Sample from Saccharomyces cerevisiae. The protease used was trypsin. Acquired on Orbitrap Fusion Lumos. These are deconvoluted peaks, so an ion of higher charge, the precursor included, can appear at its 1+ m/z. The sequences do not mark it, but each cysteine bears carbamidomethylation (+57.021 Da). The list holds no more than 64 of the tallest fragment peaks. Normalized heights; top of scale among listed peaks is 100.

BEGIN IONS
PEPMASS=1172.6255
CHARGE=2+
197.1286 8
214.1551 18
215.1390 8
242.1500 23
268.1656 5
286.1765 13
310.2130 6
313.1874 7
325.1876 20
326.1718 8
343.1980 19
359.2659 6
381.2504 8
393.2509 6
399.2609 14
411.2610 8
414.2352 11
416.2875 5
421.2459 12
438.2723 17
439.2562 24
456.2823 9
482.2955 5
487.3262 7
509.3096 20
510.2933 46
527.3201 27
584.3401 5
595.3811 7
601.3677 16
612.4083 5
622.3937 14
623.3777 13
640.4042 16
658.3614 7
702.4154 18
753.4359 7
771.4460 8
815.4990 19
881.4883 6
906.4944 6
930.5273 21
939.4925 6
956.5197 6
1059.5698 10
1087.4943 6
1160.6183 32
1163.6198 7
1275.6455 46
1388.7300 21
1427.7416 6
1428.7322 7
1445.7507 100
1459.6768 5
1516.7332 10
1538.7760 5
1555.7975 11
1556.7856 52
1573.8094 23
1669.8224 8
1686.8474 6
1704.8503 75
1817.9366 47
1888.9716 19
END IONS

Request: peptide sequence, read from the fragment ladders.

The precursor sits at m/z 1172.6255 with charge 2+, so the neutral mass is 2343.236 Da.

y series, read from the C-terminus, beginning at water plus a proton (19.018):
y(n) 359.2659: +340.2481 = a gap that this step does not resolve
y(n) 487.3262: +128.0603 = Q
y(n) 601.3677: +114.0415 = N
y(n) 702.4154: +101.0477 = T
y(n) 815.4990: +113.0836 = L/I
y(n) 930.5273: +115.0283 = D
y(n) 1059.5698: +129.0425 = E
y(n) 1160.6183: +101.0485 = T
y(n) 1275.6455: +115.0272 = D
y(n) 1388.7300: +113.0845 = L/I
y(n) 1445.7507: +57.0207 = G
y(n) 1573.8094: +128.0587 = Q
y(n) 1704.8503: +131.0409 = M
y(n) 1817.9366: +113.0863 = L/I
y(n) 1888.9716: +71.0350 = A
Interval from the last y ion to the full peptide (MH+): 455.27 = a gap that this step does not resolve

For the b series, read from the N-terminus and start from a proton (1.007):
b2 242.1500: +241.1427 = a gap that fits L/I + Q (order open)
b3 343.1980: +101.0480 = T
b4 456.2823: +113.0843 = L/I
b5 527.3201: +71.0378 = A
b6 640.4042: +113.0841 = L/I
b7 771.4460: +131.0418 = M
b9 956.5197: +185.0737 = a gap that fits A + N, or G + Q (order open)

Reading, N- to C-terminus: [gap 241.1427]TLALMQGLDTEDLTNQ[gap 340.2481] (unresolved stretches are given as masses). Any L could be I.

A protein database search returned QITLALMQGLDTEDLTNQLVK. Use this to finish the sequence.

QI accounts for the 241.1427 gap (calc. 241.143).
LVK accounts for the 340.2481 gap (calc. 340.247).
Its calculated mass is 2343.236 Da, and the precursor gives 2343.236.

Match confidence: 0.99
Matched peaks: 197.1286 [IT-H2O internal], 214.1551 [a2], 215.1390 [IT internal], 242.1500 [b2], 268.1656 [TLA-H2O internal], 286.1765 [TLA internal], 325.1876 [b3-H2O], 326.1718 [b3-NH3], 343.1980 [b3], 359.2659 [y3], 399.2609 [ITLA internal], 438.2723 [b4-H2O], 439.2562 [b4-NH3], 456.2823 [b4], 487.3262 [y4], 509.3096 [b5-H2O], 510.2933 [b5-NH3], 527.3201 [b5], 584.3401 [y5-NH3], 601.3677 [y5], 612.4083 [a6], 622.3937 [b6-H2O], 623.3777 [b6-NH3], 640.4042 [b6], 702.4154 [y6], 753.4359 [b7-H2O], 771.4460 [b7], 815.4990 [y7], 881.4883 [b8-H2O], 930.5273 [y8], 939.4925 [b9-NH3], 956.5197 [b9], 1059.5698 [y9], 1160.6183 [y10], 1163.6198 [prec-H2O 2+], 1275.6455 [y11], 1388.7300 [y12], 1427.7416 [y13-H2O], 1428.7322 [y13-NH3], 1445.7507 [y13], 1555.7975 [y14-H2O], 1556.7856 [y14-NH3], 1573.8094 [y14], 1686.8474 [y15-H2O], 1704.8503 [y15], 1817.9366 [y16], 1888.9716 [y17]